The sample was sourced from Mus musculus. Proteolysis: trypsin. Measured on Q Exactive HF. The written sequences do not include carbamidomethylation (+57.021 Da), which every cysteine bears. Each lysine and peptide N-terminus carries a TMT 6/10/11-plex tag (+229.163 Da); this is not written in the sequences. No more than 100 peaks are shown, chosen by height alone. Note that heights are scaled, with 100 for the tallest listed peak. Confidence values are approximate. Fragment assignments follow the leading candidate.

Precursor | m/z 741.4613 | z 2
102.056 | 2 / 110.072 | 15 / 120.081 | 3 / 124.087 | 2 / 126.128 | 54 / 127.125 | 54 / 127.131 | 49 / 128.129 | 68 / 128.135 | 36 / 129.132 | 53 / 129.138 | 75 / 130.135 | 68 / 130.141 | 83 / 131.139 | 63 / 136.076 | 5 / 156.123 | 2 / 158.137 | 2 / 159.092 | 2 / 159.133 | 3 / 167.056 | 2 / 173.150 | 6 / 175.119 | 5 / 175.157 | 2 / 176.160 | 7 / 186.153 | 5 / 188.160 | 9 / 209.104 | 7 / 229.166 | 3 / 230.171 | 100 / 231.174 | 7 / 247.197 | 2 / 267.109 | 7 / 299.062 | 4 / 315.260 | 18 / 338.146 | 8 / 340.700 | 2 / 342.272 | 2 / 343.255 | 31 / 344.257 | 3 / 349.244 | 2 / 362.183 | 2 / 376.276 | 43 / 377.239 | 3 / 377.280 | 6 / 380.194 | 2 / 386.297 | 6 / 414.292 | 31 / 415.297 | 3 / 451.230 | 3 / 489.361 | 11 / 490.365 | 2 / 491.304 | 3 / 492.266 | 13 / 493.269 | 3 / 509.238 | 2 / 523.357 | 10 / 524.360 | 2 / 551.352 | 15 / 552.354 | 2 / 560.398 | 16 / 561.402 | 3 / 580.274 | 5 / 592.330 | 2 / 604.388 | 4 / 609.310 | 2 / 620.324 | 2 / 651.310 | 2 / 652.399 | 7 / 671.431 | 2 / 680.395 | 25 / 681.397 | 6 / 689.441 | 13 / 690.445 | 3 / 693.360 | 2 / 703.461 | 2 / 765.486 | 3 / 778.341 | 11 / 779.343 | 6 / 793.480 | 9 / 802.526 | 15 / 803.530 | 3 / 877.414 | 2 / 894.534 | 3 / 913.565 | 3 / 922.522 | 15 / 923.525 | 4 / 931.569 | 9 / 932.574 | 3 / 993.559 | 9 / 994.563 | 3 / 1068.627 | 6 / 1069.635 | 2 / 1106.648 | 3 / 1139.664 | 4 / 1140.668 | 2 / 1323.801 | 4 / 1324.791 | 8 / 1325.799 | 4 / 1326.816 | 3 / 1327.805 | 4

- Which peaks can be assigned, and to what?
  102.056 imm(E), 110.072 imm(H), 126.128 tag reporter, 127.125 tag reporter, 127.131 tag reporter, 128.129 tag reporter, 128.135 tag reporter, 129.132 tag reporter, 129.138 tag reporter, 130.135 tag reporter, 130.141 tag reporter, 131.139 tag reporter, 209.104 int AH, 230.171 tag ion, 231.174 tag ion M+1, 267.109 int HE, 315.260 a1, 338.146 int AHE, 340.700 b4(2+), 343.255 b1, 344.257 b1 M+1, 362.183 int HEI-H2O, 376.276 y1, 377.280 y1 M+1, 380.194 int HEI, 386.297 a2, 414.292 b2, 415.297 b2 M+1, 451.230 int AHEI, 489.361 y2, 490.365 y2 M+1, 509.238 int HEIE, 523.357 a3, 524.360 a3 M+1, 551.352 b3, 552.354 b3 M+1, 560.398 y3, 561.402 y3 M+1, 652.399 a4, 671.431 y4-H2O, 680.395 b4, 681.397 b4 M+1, 689.441 y4, 690.445 y4 M+1, 765.486 a5, 793.480 b5, 802.526 y5, 803.530 y5 M+1, 913.565 y6-H2O, 922.522 b6, 923.525 b6 M+1, 931.569 y6, 932.574 y6 M+1, 993.559 b7, 994.563 b7 M+1, 1068.627 y7, 1069.635 y7 M+1, 1106.648 b8, 1139.664 y8, 1140.668 y8 M+1

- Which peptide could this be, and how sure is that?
  LAHEIEALK - 99%

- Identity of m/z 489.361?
  mz=489.361; ion=y2; description=the last 2 residues (LK), charge 1+

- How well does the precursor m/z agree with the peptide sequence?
  Calculation gives m/z 741.4582, hence an error of +4.1 ppm.

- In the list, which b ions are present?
  b1, b2, b3, b4, b5, b6, b7 and b8.

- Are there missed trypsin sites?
  No site was missed.